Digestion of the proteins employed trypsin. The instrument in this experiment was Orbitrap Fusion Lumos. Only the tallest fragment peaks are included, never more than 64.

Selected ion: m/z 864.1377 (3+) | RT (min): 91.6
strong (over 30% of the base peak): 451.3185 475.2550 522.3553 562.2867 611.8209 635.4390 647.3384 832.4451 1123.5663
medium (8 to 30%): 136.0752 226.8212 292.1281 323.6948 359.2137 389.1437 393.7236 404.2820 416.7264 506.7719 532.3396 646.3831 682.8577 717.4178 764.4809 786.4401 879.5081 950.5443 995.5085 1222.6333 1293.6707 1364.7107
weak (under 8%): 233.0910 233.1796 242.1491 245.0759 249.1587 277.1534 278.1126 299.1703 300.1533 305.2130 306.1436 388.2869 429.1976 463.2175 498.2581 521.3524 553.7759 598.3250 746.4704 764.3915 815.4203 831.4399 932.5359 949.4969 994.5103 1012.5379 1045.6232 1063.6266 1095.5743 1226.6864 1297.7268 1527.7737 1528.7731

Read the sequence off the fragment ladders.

The precursor at m/z 864.1377 with charge 3+ has a neutral mass of 2589.391 Da.

y ions, from the C-terminus, starting at water plus a proton (19.018):
y1 451.3185: +432.3007 = K(+304.21)
y2 522.3553: +71.0368 = A
y3 635.4390: +113.0837 = L/I
y4 764.4809: +129.0419 = E
y5 879.5081: +115.0272 = D
y6 950.5443: +71.0362 = A
y7 1063.6266: +113.0823 = L/I
y8 1226.6864: +163.0598 = Y
y9 1297.7268: +71.0404 = A
Gap between the last y ion and the whole peptide (MH+): 1292.67 = a stretch of undetermined residues

b series (read from the N-terminus; start 1.007, a proton):
b1 404.2820: +403.2747 = V with the terminal +304.21
b2 532.3396: +128.0576 = Q
b3 646.3831: +114.0435 = N
b4 717.4178: +71.0347 = A
b5 832.4451: +115.0273 = a mass that would fit D
b6 995.5085: +163.0634 = Y
b7 1123.5663: +128.0578 = Q
b8 1222.6333: +99.0670 = V
b9 1293.6707: +71.0374 = A
b10 1364.7107: +71.0400 = A
b11 1527.7737: +163.0630 = Y

Sequence with mass gaps: [TMTpro]-VQNA<115.0273>YQVAAYLADELAK[TMTpro]. Read L as L or I.

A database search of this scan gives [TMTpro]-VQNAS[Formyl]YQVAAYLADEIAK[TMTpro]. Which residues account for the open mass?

Gap 115.0273 -> S[Formyl] (115.027)
Whole peptide: calculated 2589.394 Da, measured 2589.391.

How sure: 90%
Identified fragments: 451.3185 y1; 522.3553 y2; 635.4390 y3; 764.4809 y4; 879.5081 y5; 950.5443 y6; 1063.6266 y7; 1226.6864 y8; 1297.7268 y9; 404.2820 b1; 532.3396 b2; 646.3831 b3; 717.4178 b4; 832.4451 b5; 995.5085 b6; 1123.5663 b7; 1222.6333 b8; 1293.6707 b9; 1364.7107 b10; 1527.7737 b11; 746.4704 y4-18; 932.5359 y6-18; 1045.6232 y7-18; 815.4203 b5-17; 1095.5743 a7; 242.1491 VAA internal; 245.0759 DE internal; 249.1587 YL-28 internal; 277.1534 YL internal; 292.1281 YQ internal; 299.1703 QVA internal; 300.1533 LAD internal; 306.1436 AAY internal; 429.1976 LADE internal; 463.2175 YLAD internal; 136.0752 Imm-Y; 305.2130 cleaved tag; 1528.7731 b11 isotope